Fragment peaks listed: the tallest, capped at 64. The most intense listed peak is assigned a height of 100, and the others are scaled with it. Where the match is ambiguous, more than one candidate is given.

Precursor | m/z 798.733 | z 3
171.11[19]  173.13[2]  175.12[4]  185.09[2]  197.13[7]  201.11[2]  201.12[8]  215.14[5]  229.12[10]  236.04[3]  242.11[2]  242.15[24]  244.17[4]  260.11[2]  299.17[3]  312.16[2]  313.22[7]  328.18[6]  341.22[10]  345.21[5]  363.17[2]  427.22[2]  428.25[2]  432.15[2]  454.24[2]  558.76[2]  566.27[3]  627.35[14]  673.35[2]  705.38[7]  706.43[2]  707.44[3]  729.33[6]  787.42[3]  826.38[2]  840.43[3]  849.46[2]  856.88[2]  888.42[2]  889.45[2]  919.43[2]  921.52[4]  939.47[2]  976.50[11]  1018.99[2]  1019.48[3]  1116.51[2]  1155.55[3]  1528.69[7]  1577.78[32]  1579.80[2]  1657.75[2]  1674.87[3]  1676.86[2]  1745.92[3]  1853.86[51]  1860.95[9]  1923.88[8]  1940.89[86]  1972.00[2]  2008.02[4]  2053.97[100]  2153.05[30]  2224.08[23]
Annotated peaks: 171.11 = b2, 173.13 = int IS-CO, 175.12 = y1, 185.09 = int SP, 197.13 = int PV, 201.12 = int IS, 215.14 = int TI, 229.12 = int VE, 242.15 = b3, 313.22 = a4, 341.22 = b4, 673.35 = int PVEFIS, 705.38 = y5, 1528.69 = y12, 1657.75 = y13, 1853.86 = y15, 1923.88 = y16-NH3, 1940.89 = y16, 2053.97 = y17, 2153.05 = y18, 2224.08 = y19
Plausible peptides:
- GLAVISPVEFISC[+57.0215]SNDC[+57.0215]TIRR, 90%
Mods: carbamidomethylation on C13 and carbamidomethylation on C17; Share of listed intensity explained: 71%; Species: Nematostella vectensis; Precursor neutral mass: 2393.177 Da

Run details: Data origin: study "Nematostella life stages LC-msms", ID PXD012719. In terms of species, the sample is from Nematostella vectensis. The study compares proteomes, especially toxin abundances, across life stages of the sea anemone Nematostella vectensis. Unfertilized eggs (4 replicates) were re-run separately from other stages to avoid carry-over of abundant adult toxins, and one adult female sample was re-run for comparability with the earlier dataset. The proteins underwent trypsin digestion. The mass spectrometer was Q Exactive. Fragment m/z values are singly charged equivalents where a charge could be assigned, and as recorded otherwise.